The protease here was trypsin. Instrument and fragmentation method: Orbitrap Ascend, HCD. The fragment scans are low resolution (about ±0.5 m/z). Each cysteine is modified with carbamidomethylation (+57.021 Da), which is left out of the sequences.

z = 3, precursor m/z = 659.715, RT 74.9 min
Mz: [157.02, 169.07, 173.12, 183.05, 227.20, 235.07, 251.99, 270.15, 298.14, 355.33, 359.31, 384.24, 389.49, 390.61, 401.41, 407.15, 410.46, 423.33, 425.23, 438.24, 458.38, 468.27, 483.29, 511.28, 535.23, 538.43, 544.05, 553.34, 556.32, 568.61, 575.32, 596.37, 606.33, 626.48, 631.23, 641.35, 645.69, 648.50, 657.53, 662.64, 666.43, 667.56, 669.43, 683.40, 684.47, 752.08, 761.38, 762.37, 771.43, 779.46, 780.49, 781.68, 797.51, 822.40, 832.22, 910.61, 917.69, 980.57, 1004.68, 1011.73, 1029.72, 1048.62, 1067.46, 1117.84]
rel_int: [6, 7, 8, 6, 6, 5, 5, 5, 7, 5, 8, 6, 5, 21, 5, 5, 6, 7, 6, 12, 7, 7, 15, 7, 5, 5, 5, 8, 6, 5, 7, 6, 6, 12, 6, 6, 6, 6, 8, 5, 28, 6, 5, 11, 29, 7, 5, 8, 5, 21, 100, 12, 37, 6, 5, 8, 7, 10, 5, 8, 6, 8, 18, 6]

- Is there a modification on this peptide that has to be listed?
  Yes. To be listed: a heavy SILAC label on K18.

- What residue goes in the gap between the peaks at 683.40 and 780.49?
  Subtraction gives 97.09, which matches the residue mass of proline (P) (97.05).

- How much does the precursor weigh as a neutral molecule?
  Take the m/z, subtract 1.00728, multiply what remains by 3, and you get 1976.123 Da.

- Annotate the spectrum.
  y(2) +DK(+8) (270.15), y(3) +N (384.24), y(4) +V (483.29), y(5) +I (596.37), y(6) +S (683.40), y(7) +P (780.49), y(9) +SL (980.57), b(3) +QII (355.33), b(4) +I (468.27), b(6) +SE (684.47), b(8) +II (910.61), b(5)-NH3 (538.43), b(7)-H2O (779.46), b(6)-H2O or y(6)-NH3 (666.43), b(7) or b(15) 2+ (797.51), y(7) iso1 (781.68)

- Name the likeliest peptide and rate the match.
  - QIIISEIISSLPSIVNDK(+8) - 99%